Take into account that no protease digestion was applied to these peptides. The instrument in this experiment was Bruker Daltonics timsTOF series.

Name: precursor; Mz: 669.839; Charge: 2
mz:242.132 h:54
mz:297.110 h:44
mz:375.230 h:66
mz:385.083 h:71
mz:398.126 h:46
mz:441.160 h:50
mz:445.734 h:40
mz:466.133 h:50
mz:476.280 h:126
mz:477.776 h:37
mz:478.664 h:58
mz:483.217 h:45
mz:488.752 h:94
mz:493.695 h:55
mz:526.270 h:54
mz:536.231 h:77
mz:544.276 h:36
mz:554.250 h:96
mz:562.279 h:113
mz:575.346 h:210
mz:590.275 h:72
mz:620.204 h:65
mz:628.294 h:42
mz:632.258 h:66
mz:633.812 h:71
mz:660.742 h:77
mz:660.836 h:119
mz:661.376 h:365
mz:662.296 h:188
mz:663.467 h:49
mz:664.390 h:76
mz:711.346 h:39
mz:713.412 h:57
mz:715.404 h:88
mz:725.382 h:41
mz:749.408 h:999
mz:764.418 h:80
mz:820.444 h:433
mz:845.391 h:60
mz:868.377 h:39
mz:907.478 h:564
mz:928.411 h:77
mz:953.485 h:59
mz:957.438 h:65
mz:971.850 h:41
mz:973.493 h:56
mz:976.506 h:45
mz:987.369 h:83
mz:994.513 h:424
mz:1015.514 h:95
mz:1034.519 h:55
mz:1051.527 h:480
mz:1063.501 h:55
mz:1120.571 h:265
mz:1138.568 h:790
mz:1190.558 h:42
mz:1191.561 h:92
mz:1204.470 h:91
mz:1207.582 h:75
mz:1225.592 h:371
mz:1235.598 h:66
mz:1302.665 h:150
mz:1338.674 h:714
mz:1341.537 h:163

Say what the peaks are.
375.230 (y3), 445.734 (y9-NH3²⁺), 476.280 (y4), 488.752 (y10-H2O²⁺), 526.270 (y11²⁺), 562.279 (a7), 575.346 (y5), 590.275 (b7), 660.836 (precursor-H2O²⁺), 749.408 (y7), 820.444 (y8), 845.391 (b10-H2O), 907.478 (y9), 976.506 (y10-H2O), 994.513 (y10), 1051.527 (y11), 1138.568 (y12), 1207.582 (y13-H2O), 1225.592 (y13), 1338.674 (precursor)

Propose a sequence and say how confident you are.
ISSGSSASSVTVTR [99%]

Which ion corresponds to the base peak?
For m/z 749.408, the assignment is y7: the last 7 residues (SSVTVTR), charge 1+.

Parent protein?
Prelamin-A/C (LMNA, P02545), residues 611 to 624.

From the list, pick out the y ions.
y3, y4, y5, y7, y8, y9, y10, y11, y12 and y13.